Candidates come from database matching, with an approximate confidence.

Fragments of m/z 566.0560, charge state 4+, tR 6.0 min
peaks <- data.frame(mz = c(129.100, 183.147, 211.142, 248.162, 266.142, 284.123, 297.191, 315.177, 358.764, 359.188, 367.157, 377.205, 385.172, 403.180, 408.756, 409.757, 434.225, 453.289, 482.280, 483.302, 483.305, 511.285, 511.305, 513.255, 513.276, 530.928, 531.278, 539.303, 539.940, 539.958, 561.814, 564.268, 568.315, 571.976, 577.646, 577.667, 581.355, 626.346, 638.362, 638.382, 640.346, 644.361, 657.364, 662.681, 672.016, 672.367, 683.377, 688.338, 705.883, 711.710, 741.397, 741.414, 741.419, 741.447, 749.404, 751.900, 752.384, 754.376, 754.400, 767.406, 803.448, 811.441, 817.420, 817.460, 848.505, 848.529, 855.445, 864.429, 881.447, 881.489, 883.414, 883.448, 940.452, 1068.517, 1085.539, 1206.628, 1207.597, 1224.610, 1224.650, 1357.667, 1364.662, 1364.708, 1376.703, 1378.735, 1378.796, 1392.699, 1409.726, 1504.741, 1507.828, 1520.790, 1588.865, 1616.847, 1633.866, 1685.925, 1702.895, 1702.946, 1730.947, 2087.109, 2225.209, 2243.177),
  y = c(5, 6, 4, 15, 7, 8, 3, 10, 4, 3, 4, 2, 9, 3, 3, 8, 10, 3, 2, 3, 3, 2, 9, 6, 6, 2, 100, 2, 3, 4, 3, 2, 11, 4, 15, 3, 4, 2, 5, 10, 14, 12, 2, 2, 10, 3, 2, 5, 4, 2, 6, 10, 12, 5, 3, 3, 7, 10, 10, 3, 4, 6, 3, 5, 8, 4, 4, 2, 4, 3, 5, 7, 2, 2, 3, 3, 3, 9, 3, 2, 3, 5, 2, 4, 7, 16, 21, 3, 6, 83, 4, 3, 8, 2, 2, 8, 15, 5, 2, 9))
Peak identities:
| m/z | ion |
|---|---|
| 248.162 | y(2) |
| 377.205 | y(3) |
| 434.225 | y(4) |
| 531.278 | y(5) |
| 266.142 | y(5)^2 |
| 644.361 | y(6) |
| 741.414 | y(7) |
| 1378.796 | y(13) |
| 1507.828 | y(14) |
| 811.441 | y(15)^2 |
| 315.177 | b(3) |
| 511.305 | b(5) |
| 640.346 | b(6) |
| 754.376 | b(7) |
| 883.414 | b(8) |
| 940.452 | b(9) |
| 1068.517 | b(10) |
| 1224.610 | b(11) |
| 1392.699 | b(13) |
| 1520.790 | b(14) |
| 539.958 | b(15)^3 |
| 1730.947 | b(16) |
| 577.646 | b(16)^3 |
| 672.016 | b(19)^3 |
| 359.188 | y(3)-H2O |
| 513.276 | y(5)-H2O |
| 626.346 | y(6)-H2O |
| 1207.597 | b(11)-NH3 |
| 688.338 | b(13)-NH3^2 |
| 751.900 | b(14)-H2O^2 |
| 752.384 | b(14)-NH3^2 |
| 483.305 | a(5) |
| 1364.708 | a(13) |
| 1702.946 | a(16) |
| 211.142 | PL internal |
| 284.123 | PGE internal |
| 297.191 | PAK internal |
| 385.172 | PGET internal |
Ranked matches:
#1 TGRPVENEGQRPAKPLPGETK	0.99
Modifications: none
Intensity explained: 62%
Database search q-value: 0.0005
Measured neutral mass: 2260.195 Da

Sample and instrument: Proteins were proteolysed with trypsin. Source instrument: Q Exactive HF.